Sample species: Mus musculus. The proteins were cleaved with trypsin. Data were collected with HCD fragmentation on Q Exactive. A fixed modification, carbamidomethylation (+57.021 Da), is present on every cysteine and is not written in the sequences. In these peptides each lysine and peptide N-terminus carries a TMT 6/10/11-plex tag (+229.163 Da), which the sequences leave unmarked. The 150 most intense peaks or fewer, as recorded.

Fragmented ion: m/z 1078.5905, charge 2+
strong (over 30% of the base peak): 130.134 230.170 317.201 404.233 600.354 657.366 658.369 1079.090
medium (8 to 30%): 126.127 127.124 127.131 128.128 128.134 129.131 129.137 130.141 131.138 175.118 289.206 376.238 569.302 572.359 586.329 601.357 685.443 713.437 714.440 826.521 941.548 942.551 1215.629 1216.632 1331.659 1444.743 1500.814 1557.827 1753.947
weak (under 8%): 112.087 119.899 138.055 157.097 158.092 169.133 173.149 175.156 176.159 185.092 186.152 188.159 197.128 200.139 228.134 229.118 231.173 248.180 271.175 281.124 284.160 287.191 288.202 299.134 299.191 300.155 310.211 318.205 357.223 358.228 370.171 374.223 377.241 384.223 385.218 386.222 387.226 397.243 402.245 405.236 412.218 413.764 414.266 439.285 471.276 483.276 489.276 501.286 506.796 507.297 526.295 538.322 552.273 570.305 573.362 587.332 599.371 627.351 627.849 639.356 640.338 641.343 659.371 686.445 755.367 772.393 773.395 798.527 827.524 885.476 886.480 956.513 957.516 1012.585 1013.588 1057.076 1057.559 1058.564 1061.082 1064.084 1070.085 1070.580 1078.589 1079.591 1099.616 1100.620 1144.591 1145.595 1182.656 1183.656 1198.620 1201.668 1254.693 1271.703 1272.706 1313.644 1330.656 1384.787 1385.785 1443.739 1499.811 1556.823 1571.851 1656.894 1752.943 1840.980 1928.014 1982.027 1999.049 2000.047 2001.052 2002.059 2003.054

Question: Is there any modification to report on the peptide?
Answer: Nope.

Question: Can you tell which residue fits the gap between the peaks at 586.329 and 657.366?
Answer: It works out to 71.037, which fits alanine (A) (residue mass 71.037).

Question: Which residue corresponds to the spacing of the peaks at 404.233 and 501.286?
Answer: For a gap of 97.053, the match is proline (P), with residue mass 97.053.

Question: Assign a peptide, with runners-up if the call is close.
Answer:
- SSPVIIDASTAIDAPSNLR (0.99)

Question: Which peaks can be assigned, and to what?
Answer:
m/z 112.087: imm R-NH3
m/z 126.127: reporter ion
m/z 127.124: reporter ion
m/z 127.131: reporter ion
m/z 128.128: reporter ion
m/z 128.134: reporter ion
m/z 129.131: reporter ion
m/z 129.137: reporter ion
m/z 130.134: reporter ion
m/z 130.141: reporter ion
m/z 131.138: reporter ion
m/z 157.097: SP-CO internal
m/z 158.092: y1-NH3
m/z 169.133: PV-CO internal
m/z 175.118: y1
m/z 185.092: SP internal
m/z 197.128: PV internal
m/z 200.139: NL-CO internal
m/z 228.134: NL internal
m/z 229.118: ID internal
m/z 230.170: tag ion
m/z 231.173: tag ion isotope
m/z 271.175: y2-NH3
m/z 281.124: PSN-H2O internal
m/z 284.160: SPV internal
m/z 288.202: y2
m/z 289.206: a1
m/z 299.134: PSN internal
m/z 300.155: IDA internal
m/z 310.211: PVI internal
m/z 317.201: b1
m/z 318.205: b1 isotope
m/z 370.171: APSN internal
m/z 376.238: a2
m/z 377.241: a2 isotope
m/z 385.218: y3-NH3
m/z 386.222: b2-H2O
m/z 387.226: b2-H2O isotope
m/z 397.243: SPVI internal
m/z 402.245: y3
m/z 404.233: b2
m/z 405.236: b2 isotope
m/z 412.218: PSNL internal
m/z 483.276: b3-H2O
m/z 489.276: y4
m/z 501.286: b3
m/z 538.322: PVIID internal
m/z 569.302: y5-NH3
m/z 570.305: y5-NH3 isotope
m/z 572.359: a4
m/z 573.362: a4 isotope
m/z 586.329: y5
m/z 587.332: y5 isotope
m/z 600.354: b4
m/z 601.357: b4 isotope
m/z 639.356: y6-H2O
m/z 640.338: y6-NH3
m/z 641.343: y6-NH3 isotope
m/z 657.366: y6
m/z 658.369: y6 isotope
m/z 659.371: y6 2nd isotope
m/z 685.443: a5
m/z 686.445: a5 isotope
m/z 713.437: b5
m/z 714.440: b5 isotope
m/z 755.367: y7-NH3
m/z 772.393: y7
m/z 773.395: y7 isotope
m/z 798.527: a6
m/z 826.521: b6
m/z 827.524: b6 isotope
m/z 885.476: y8
m/z 886.480: y8 isotope
m/z 941.548: b7
m/z 942.551: b7 isotope
m/z 956.513: y9
m/z 957.516: y9 isotope
m/z 1012.585: b8
m/z 1013.588: b8 isotope
m/z 1057.559: y10
m/z 1058.564: y10 isotope
m/z 1070.085: precursor-NH3++
m/z 1070.580: precursor-NH3++ isotope
m/z 1078.589: precursor++
m/z 1099.616: b9
m/z 1100.620: b9 isotope
m/z 1144.591: y11
m/z 1145.595: y11 isotope
m/z 1182.656: b10-H2O
m/z 1183.656: b10-H2O isotope
m/z 1215.629: y12
m/z 1216.632: y12 isotope
m/z 1271.703: b11
m/z 1272.706: b11 isotope
m/z 1330.656: y13
m/z 1331.659: y13 isotope
m/z 1384.787: b12
m/z 1385.785: b12 isotope
m/z 1443.739: y14
m/z 1499.811: b13
m/z 1556.823: y15
m/z 1752.943: y17

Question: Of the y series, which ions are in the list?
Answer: y1, y2, y3, y4, y5, y6, y7, y8, y9, y10, y11, y12, y13, y14, y15 and y17.

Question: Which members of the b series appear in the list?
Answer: b1, b2, b3, b4, b5, b6, b7, b8, b9, b11, b12 and b13.